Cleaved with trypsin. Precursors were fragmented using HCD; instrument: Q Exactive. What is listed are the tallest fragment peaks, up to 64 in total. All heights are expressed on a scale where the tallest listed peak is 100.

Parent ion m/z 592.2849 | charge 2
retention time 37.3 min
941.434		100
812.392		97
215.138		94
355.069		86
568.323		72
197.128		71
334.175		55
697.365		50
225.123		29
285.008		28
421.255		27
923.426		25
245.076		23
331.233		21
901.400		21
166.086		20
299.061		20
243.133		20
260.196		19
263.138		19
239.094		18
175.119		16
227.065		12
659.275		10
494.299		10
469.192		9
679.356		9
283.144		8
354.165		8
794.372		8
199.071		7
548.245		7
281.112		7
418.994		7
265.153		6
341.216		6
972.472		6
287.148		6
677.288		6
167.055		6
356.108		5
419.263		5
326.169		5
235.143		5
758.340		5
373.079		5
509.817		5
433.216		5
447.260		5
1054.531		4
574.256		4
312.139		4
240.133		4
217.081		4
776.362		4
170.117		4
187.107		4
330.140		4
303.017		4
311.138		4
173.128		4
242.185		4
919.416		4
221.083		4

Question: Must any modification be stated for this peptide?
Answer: No modification to report.

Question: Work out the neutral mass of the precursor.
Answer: The m/z less the proton mass (1.00728), all multiplied by 2, is 1182.555 Da.

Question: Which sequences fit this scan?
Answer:
1. ELEDEFRVF, probability 99%

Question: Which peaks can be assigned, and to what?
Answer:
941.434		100 [y7]
812.392		97 [y6]
215.138		94 [a2]
355.069		86 [unknown]
568.323		72 [y4]
197.128		71 [unknown]
334.175		55 [unknown]
697.365		50 [y5]
225.123		29 [b2-H2O]
285.008		28 [unknown]
421.255		27 [y3]
923.426		25 [y7-H2O]
245.076		23 [internal ED]
331.233		21 [unknown]
901.400		21 [b7-H2O]
166.086		20 [y1]
299.061		20 [unknown]
243.133		20 [b2]
260.196		19 [unknown]
263.138		19 [unknown]
239.094		18 [unknown]
175.119		16 [unknown]
227.065		12 [internal ED-H2O]
659.275		10 [unknown]
494.299		10 [unknown]
469.192		9 [b4-H2O]
679.356		9 [y5-H2O]
283.144		8 [unknown]
354.165		8 [b3-H2O]
794.372		8 [unknown]
199.071		7 [unknown]
548.245		7 [internal DEFR]
281.112		7 [unknown]
418.994		7 [unknown]
265.153		6 [y2]
341.216		6 [unknown]
972.472		6 [unknown]
287.148		6 [unknown]
677.288		6 [unknown]
167.055		6 [unknown]
356.108		5 [unknown]
419.263		5 [unknown]
326.169		5 [unknown]
235.143		5 [unknown]
758.340		5 [unknown]
373.079		5 [unknown]
509.817		5 [unknown]
433.216		5 [internal EFR]
447.260		5 [unknown]
1054.531		4 [unknown]
574.256		4 [unknown]
312.139		4 [unknown]
240.133		4 [unknown]
217.081		4 [internal ED-CO]
776.362		4 [unknown]
170.117		4 [unknown]
187.107		4 [unknown]
330.140		4 [unknown]
303.017		4 [unknown]
311.138		4 [unknown]
173.128		4 [unknown]
242.185		4 [unknown]
919.416		4 [b7]
221.083		4 [unknown]

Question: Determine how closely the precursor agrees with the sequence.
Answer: Theory gives m/z 592.2851; the error is then -0.4 ppm.

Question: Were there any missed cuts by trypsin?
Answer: Missed sites: 1, after R7.

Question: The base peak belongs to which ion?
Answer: Peak m/z 941.434 -> y7: the last 7 residues (EDEFRVF), charge 1+.

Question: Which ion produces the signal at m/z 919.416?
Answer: The ion b7 accounts for m/z 919.416: the first 7 residues (ELEDEFR), charge 1+.